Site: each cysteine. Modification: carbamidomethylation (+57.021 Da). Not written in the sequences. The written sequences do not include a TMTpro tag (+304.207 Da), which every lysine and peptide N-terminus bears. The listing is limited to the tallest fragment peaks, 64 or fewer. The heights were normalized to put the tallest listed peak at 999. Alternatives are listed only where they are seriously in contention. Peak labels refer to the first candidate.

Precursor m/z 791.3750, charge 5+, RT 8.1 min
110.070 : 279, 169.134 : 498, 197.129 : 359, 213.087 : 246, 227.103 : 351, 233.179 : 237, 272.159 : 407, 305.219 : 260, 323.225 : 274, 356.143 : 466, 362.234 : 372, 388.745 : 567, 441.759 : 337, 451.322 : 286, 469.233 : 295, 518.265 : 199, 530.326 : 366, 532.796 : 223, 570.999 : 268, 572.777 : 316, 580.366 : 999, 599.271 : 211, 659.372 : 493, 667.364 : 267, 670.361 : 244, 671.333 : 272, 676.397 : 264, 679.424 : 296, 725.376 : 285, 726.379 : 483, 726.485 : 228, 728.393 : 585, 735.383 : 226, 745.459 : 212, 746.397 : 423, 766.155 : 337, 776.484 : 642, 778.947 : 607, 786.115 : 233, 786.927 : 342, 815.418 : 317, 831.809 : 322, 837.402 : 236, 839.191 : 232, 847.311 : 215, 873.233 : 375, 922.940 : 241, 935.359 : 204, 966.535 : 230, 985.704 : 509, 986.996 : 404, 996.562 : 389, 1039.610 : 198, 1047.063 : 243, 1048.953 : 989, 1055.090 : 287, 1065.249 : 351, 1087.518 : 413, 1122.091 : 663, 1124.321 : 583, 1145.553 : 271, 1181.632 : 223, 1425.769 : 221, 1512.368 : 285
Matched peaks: [(451.32, "y1 +K"), (580.37, "y2 +E"), (679.42, "y3 +V"), (776.48, "y4 +P"), (388.75, "y4²⁺"), (362.23, "b1 +G"), (530.33, "b3 +PA"), (659.37, "b4 +E"), (746.40, "b5 +S"), (1087.52, "b8 +PDE"), (728.39, "b5-H2O"), (272.16, "internal GIT"), (356.14, "internal PEE")]
Best hit: GPAESPDEGITTTEGEGECEQTPEELEPVEK
Posterior probability: 0.90
Also possible: n/a
Modifications: only the fixed ones
Chemical formula: C153[13C]14H264N36[15N]4O67S
Theoretical neutral mass: 3951.8552 Da
Error: -4.2 ppm
Matched intensity: 28%
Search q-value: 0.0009
Taxon: Homo sapiens
Neutral mass: 3951.839 Da
Order not shown by the fragments: P2-A3, P6-E8, G9-E27

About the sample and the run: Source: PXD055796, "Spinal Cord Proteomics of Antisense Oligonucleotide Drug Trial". The biological source of the sample is Homo sapiens. Conditions of this sample: run type: fraction series; material: spinal cord tissue; extract: high-pH reversed-phase peptide fraction; fraction: 23. Digestion of the proteins employed trypsin. Acquired on Orbitrap Astral with HCD.